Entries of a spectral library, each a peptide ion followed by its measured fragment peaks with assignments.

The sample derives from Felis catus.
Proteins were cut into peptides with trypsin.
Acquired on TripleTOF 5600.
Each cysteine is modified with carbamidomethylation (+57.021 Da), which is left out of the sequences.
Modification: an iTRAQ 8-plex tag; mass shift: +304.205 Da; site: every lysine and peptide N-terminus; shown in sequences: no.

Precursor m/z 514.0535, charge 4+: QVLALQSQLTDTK
#1 101.07; 7.57 <immonium Q>
#2 129.06; 5.27
#3 139.09; 5.31
#4 141.09; 5.88
#5 143.10; 14.17
#6 145.10; 6.54
#7 145.11; 7.78
#8 147.11; 6.99
#9 149.12; 6.98
#10 157.14; 9.00 <internal LA-CO>
#11 171.08; 4.47
#12 181.06; 6.52
#13 185.13; 9.57 <internal LA>
#14 198.09; 15.04 <internal QS-H2O>
#15 201.18; 26.61
#16 203.19; 12.06
#17 205.19; 10.54
#18 215.12; 5.99
#19 216.10; 11.06 <internal QS>
#20 219.19; 21.57
#21 221.20; 9.41
#22 223.20; 8.55
#23 242.16; 7.05
#24 304.23; 4.97
#25 305.21; 13.92
#26 305.21; 18.93 <intact tag>
#27 309.12; 8.25
#28 312.16; 8.80
#29 322.24; 7.01
#30 323.21; 5.25
#31 327.14; 6.49
#32 329.18; 5.78 <internal LQS>
#33 362.23; 5.22
#34 376.25; 8.80
#35 395.20; 5.72
#36 405.27; 5.49
#37 418.30; 6.30
#38 432.26; 6.46 <y5-H2O^2+>
#39 433.27; 100.00 <b1>
#40 451.32; 45.95 <y1>
#41 489.33; 6.47
#42 504.34; 9.31 <a2>
#43 504.36; 5.27
#44 532.31; 21.15
#45 532.34; 56.45 <b2>
#46 533.36; 4.47
#47 548.37; 9.85
#48 548.38; 5.30
#49 552.36; 15.01 <y2>
#50 552.39; 9.57
#51 602.42; 5.22
#52 621.35; 9.00
#53 645.42; 17.30 <b3>
#54 645.44; 7.04
#55 667.37; 6.04
#56 667.40; 11.81 <y3>
#57 687.31; 4.54
#58 699.45; 4.54 <b4-NH3>
#59 716.44; 19.29
#60 716.47; 20.31 <b4>
#61 750.44; 6.74 <y4-H2O>
#62 768.44; 11.04 <y4>
#63 829.55; 8.80 <b5>
#64 863.53; 5.47 <y5-H2O>
Probability correct: 99%

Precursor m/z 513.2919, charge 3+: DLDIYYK
#1 129.10; 5.22
#2 130.06; 2.70
#3 136.08; 86.72 <immonium Y>
#4 139.09; 3.68
#5 141.10; 3.30
#6 143.11; 6.23
#7 145.10; 5.70
#8 145.11; 4.49
#9 147.11; 4.07
#10 149.11; 3.66
#11 153.11; 6.47
#12 157.09; 3.09
#13 159.09; 3.10
#14 162.10; 3.28
#15 163.10; 2.51
#16 163.11; 3.88
#17 175.12; 2.51
#18 181.10; 2.51
#19 201.18; 26.10
#20 203.18; 12.26
#21 205.19; 9.52
#22 215.11; 3.69
#23 215.13; 4.24
#24 219.19; 15.59
#25 221.19; 9.00
#26 223.20; 7.02
#27 229.12; 4.43 <internal LD>
#28 233.13; 2.70
#29 258.17; 2.89
#30 299.14; 4.10
#31 305.20; 2.31
#32 305.21; 9.01 <intact tag>
#33 322.24; 2.56
#34 348.26; 2.31
#35 374.23; 3.39
#36 376.24; 3.96
#37 394.19; 2.51
#38 420.23; 52.49 <b1>
#39 434.25; 5.08
#40 450.31; 3.49
#41 451.31; 44.21 <y1>
#42 452.30; 2.84
#43 452.33; 3.49
#44 475.32; 2.56
#45 505.32; 2.31 <a2>
#46 506.32; 2.31
#47 533.30; 5.68
#48 533.33; 10.30 <b2>
#49 538.35; 3.38
#50 548.34; 3.14
#51 614.34; 2.37
#52 614.38; 19.87 <y2>
#53 614.41; 3.49
#54 630.35; 3.28
#55 647.35; 3.47
#56 648.32; 24.79
#57 648.35; 100.00 <b3>
#58 649.39; 2.33
#59 720.36; 2.70
#60 733.44; 3.09 <a4>
#61 761.42; 12.24 <b4>
#62 761.46; 4.67
#63 777.43; 4.35 <y3>
#64 1025.59; 2.78
Probability correct: 90%

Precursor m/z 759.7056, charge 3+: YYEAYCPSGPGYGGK
#1 133.04; 22.12 <immonium C(cam)>
#2 136.08; 48.00 <immonium Y>
#3 137.08; 9.06
#4 139.08; 13.44
#5 143.11; 11.32
#6 145.10; 16.60
#7 147.11; 9.06
#8 149.11; 10.57
#9 155.08; 25.88 <internal GP>
#10 181.10; 10.77
#11 201.18; 25.83
#12 203.18; 12.28
#13 205.19; 11.32
#14 212.10; 16.67 <internal GPG>
#15 219.19; 16.69
#16 223.20; 14.36
#17 224.10; 17.36
#18 290.15; 11.33
#19 299.13; 10.80 <internal SGPG>
#20 305.21; 20.62 <intact tag>
#21 313.19; 9.10
#22 347.16; 11.32
#23 347.18; 12.07
#24 440.27; 21.90
#25 442.26; 10.58
#26 451.31; 9.89 <y1>
#27 451.33; 12.83
#28 468.27; 62.55
#29 468.28; 51.07 <b1>
#30 508.33; 17.09
#31 508.36; 9.13
#32 562.30; 10.60 <y9^2+>
#33 565.36; 100.00 <y3>
#34 603.33; 16.61 <a2>
#35 631.34; 36.38 <b2>
#36 728.42; 12.15 <y4>
#37 728.44; 24.23
#38 732.38; 16.67 <a3>
#39 785.43; 16.26
#40 785.45; 17.43 <y5>
#41 785.48; 11.33
#42 803.43; 9.81
#43 831.39; 32.69
#44 831.42; 74.71 <b4>
#45 831.43; 28.98
#46 831.46; 19.14
#47 882.48; 21.96
#48 882.50; 24.15 <y6>
#49 882.51; 12.83
#50 904.47; 11.36
#51 939.53; 9.81 <y7>
#52 947.46; 13.60
#53 966.46; 11.32
#54 966.49; 19.70 <a5>
#55 994.48; 42.48 <b5>
#56 994.51; 25.88
#57 1026.56; 10.57 <y8>
#58 1063.50; 24.08
#59 1123.62; 29.44 <y9>
#60 1125.52; 10.42
#61 1127.50; 15.10
#62 1154.49; 20.86 <b6>
#63 1154.55; 13.59
#64 1517.83; 14.20
Probability correct: 99%